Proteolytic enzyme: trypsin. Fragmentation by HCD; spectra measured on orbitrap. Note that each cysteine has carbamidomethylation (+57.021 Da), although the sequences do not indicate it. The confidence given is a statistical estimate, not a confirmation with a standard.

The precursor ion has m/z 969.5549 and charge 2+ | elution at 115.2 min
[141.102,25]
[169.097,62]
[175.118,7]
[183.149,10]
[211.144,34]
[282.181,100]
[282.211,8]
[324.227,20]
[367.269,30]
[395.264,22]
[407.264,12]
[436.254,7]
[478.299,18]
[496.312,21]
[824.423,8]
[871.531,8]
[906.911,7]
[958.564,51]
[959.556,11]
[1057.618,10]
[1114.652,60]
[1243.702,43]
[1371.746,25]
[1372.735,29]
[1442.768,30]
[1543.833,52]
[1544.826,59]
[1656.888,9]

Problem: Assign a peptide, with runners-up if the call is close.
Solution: APLITAQEGVSASAALGLLR (confident)

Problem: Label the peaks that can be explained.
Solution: {"b3": 282.181, "b2": 169.097, "y12": 1114.652, "y16 M+1": 1544.826, "y16": 1543.833, "y10": 958.564, "y13": 1243.702, "internal-PL": 211.144, "a4": 367.269, "a2": 141.102, "y14": 1371.746, "b4": 395.264, "b5": 496.312, "internal-PLI": 324.227, "b5-H2O": 478.299, "y11": 1057.618, "internal-PL-CO": 183.149, "y9": 871.531, "y1": 175.118}

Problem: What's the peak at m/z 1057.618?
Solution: At m/z 1057.618 the ion is y11, which denotes the last 11 residues (VSASAALGLLR), charge 1+.

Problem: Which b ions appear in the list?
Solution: b2, b3, b4 and b5.

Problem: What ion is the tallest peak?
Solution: The annotation at m/z 282.181 is b3, which stands for the first 3 residues (APL), charge 1+.

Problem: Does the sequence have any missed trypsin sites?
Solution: No, none.